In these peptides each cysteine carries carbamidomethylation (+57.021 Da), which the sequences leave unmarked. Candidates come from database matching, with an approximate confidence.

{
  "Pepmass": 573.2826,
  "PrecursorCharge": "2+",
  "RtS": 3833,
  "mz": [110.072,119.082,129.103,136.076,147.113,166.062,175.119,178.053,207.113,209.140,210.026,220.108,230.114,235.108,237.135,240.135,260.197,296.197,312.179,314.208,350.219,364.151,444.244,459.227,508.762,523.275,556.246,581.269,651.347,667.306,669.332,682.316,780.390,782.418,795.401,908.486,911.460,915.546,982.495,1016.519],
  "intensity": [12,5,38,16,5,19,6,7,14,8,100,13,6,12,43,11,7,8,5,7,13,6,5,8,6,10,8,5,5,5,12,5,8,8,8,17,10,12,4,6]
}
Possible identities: {"YAELLDEHR": "secure, 99%"}
Formula: C50H76N14O17 | Intensity explained: 24% | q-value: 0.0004 | Organism: Homo sapiens
Fragment ions: 175.119 = y1, 312.179 = y2, 556.246 = y4, 669.332 = y5, 782.418 = y6, 911.460 = y7, 982.495 = y8, 235.108 = b2, 364.151 = b3, 459.227 = b4-H2O, 207.113 = a2, 110.072 = Imm-H, 136.076 = Imm-Y

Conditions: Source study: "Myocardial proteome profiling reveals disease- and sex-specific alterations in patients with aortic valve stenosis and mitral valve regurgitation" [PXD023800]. The specimen is from Homo sapiens. Sample conditions: run type: pooled QC; method: Q Exactive HF-X, label-free data-dependent acquisition, unfractionated. Digestion enzyme: trypsin. Fragmentation: HCD.